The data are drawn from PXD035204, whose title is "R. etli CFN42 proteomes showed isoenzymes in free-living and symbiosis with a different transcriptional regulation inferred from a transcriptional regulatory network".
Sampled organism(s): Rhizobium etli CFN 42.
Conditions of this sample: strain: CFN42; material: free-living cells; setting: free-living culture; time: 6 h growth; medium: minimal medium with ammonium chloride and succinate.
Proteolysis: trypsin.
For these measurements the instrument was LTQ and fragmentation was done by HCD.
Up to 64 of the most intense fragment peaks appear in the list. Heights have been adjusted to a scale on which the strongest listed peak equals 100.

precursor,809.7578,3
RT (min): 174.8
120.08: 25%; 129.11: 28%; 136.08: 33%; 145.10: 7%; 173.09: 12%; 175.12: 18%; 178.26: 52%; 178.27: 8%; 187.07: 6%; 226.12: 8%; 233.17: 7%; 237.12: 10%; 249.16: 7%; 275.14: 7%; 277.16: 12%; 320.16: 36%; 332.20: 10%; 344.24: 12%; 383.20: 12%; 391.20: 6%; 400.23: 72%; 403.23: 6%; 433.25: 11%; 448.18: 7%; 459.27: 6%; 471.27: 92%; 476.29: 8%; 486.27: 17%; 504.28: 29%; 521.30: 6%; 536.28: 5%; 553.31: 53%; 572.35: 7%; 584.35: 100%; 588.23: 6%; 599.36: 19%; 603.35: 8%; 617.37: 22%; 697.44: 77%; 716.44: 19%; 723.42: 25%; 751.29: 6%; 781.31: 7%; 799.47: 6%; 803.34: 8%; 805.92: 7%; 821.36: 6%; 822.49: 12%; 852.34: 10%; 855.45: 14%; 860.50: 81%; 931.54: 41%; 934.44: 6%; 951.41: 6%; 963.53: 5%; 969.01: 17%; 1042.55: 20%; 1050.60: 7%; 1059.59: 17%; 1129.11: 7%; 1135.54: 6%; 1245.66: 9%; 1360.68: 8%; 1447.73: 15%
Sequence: TAFIALVTYSDGEQAYIIAPQR
Confidence: high, 99%
PTMs: none
Calculated mass: 2426.2482 Da
Precursor mass error: +1.4 ppm
Explained intensity: 68%
Backbone bonds with an ion: 17 of 21
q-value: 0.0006
Source protein: Large ribosomal subunit protein uL2 (rplB, Q2K9L3)
Species: Rhizobium etli
Precursor neutral mass: 2426.252 Da
Stretches of unproven order: T1-A2, T8-Y9, G12-E13, P20-Q21
Peaks accounted for: Imm-F 120.08; Imm-Y 136.08; a2 145.10; b2 173.09; y1 175.12; internal GE 187.07; internal PQ 226.12; internal YI-CO 249.16; internal YI 277.16; b3 320.16; internal AFI 332.20; y3-NH3 383.20; y3 400.23; internal AFIA 403.23; b4 433.25; y4 471.27; a5 476.29; b5-H2O 486.27; b5 504.28; y5 584.35; b6-H2O 599.36; b6 617.37; y6 697.44; b7 716.44; b8-H2O 799.47; y7 860.50; y8 931.54; y9 1059.59; y11 1245.66; y12 1360.68; y13 1447.73